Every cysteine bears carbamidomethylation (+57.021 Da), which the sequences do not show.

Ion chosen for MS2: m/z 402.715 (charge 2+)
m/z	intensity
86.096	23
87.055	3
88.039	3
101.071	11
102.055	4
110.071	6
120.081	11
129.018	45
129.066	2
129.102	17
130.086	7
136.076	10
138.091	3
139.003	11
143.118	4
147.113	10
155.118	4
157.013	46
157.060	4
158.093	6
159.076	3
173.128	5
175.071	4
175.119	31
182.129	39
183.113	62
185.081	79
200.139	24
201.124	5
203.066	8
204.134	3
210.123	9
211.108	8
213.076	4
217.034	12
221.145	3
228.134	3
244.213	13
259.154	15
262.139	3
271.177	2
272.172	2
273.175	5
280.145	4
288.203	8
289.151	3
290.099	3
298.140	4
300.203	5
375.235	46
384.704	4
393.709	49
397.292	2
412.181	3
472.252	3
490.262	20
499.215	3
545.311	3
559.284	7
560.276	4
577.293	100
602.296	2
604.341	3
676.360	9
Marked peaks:
577.293 → y5
183.113 → internal SL-18
393.709 → prec-18^2
375.235 → y3
175.119 → y1
200.139 → a2
86.096 → imm. L/I
490.262 → y4
101.071 → a1
210.123 → b2-18
676.360 → y6
211.108 → b2-17
288.203 → y2
203.066 → internal SD
559.284 → y5-18
158.093 → y1-17
173.128 → internal SL-28
201.124 → internal SL
280.145 → y5-18^2
298.140 → b3-17
175.071 → internal SD-28
290.099 → internal SDS
228.134 → b2
499.215 → b5-18
412.181 → b4-18
472.252 → y4-18
289.151 → y5^2
88.039 → imm. D
271.177 → y2-17
Peptide call: QVSDSLR
Confidence in the match: very strong
PTMs: none; Elemental formula: C32H57N11O13; Calculated mass: 803.4137 Da; Cleavages seen: 6 of 6; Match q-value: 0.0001; Protein's organism: Entamoeba histolytica; Measured neutral mass: 803.415 Da; Order not shown by the fragments: none

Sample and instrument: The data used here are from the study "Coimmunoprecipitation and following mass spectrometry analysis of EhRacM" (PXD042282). The origin of the sample is Entamoeba histolytica HM-1:IMSS. The sample: strain: HM-1:IMSS; material: trophozoites; genotype: empty vector (pEhEx-HA mock); treatment: DSP crosslinking; medium: BIS medium; extract: anti-HA co-immunoprecipitation eluate. Proteolysis: trypsin. The measurements were made on Orbitrap Fusion Lumos.